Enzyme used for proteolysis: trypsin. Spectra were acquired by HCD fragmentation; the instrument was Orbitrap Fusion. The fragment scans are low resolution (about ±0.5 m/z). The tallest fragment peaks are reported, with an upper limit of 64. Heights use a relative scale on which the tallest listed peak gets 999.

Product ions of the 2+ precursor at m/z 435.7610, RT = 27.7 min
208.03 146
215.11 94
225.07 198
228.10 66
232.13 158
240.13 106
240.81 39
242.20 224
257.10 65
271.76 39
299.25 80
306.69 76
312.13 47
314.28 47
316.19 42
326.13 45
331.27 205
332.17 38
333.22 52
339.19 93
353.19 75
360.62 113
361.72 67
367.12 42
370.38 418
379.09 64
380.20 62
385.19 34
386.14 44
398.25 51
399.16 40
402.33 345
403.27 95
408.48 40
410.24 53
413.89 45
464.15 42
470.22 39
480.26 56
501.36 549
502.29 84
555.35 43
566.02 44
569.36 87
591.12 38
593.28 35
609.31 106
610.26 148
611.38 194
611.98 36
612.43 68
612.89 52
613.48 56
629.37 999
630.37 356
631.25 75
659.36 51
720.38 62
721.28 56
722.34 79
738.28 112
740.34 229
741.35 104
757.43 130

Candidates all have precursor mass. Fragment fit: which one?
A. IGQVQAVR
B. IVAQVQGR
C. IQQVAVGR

C, i.e. IQQVAVGR. The b and y ions that match come to 4 for A, 4 for B and 9 for C.

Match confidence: 0.99
Matched peaks: y2-NH3+ = 215.11; b2-NH3+ = 225.07; y2+ = 232.13; b2+ = 242.20; y3+ = 331.27; b3-NH3+ = 353.19; b3+ = 370.38; y4+ = 402.33; y4+ 13C = 403.27; y5+ = 501.36; y5+ 13C = 502.29; a6+ or y6-H2O+ = 611.38; y6+ = 629.37; y6+ 13C = 630.37; y7+ = 757.43